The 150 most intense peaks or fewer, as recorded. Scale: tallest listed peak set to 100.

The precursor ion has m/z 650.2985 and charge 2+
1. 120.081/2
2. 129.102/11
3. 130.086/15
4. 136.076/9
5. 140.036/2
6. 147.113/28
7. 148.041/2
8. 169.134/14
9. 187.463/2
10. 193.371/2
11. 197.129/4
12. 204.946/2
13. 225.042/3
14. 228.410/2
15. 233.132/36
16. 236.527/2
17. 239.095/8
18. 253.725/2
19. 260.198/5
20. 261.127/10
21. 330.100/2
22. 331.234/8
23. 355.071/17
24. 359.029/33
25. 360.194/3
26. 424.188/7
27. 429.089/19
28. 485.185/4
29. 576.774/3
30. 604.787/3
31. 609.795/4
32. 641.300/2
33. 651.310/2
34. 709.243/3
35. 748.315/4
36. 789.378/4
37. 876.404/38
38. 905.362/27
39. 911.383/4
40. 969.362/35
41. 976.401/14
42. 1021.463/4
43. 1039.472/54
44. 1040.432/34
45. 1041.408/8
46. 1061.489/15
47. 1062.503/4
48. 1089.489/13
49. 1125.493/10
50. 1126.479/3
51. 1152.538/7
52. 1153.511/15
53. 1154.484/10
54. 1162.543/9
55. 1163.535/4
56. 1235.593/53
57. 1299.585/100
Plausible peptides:
1. M(ox)LYSSSFDALK with a sodium ion in place of a proton (+21.982 Da) (unlocalised) 0.90
Assignments: precursor 1299.585, y9 1039.472, y8 876.404, a2 233.132, b8 969.362, y1 147.113, b8-CH4SO 905.362, y1-NH3 130.086, b9-CH4SO 976.401, b10-CH4SO 1089.489, y1-H2O 129.102, b2 261.127, imm. Y 136.076, y3 331.234, b3 424.188, y10 1152.538, y2 260.198, y9-H2O 1021.463, b2-CH4SO 197.129, y7 789.378, y10^2 576.774, b3-CH4SO 360.194, imm. F 120.081, precursor-H2O^2 641.300

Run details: Organisms in this study: Spodoptera frugiperda and Trichoplusia ni. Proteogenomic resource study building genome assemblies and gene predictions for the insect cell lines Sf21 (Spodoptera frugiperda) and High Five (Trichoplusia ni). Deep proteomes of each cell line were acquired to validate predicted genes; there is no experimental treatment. Experimental condition: strain: High Five; material: cells; extract: tryptic peptides, high pH reversed-phase prefractionated; method: MaxQuant Andromeda peak list, HCD FTMS. Cleaved with trypsin. Charge deconvolution was applied to those fragments whose charge was readable.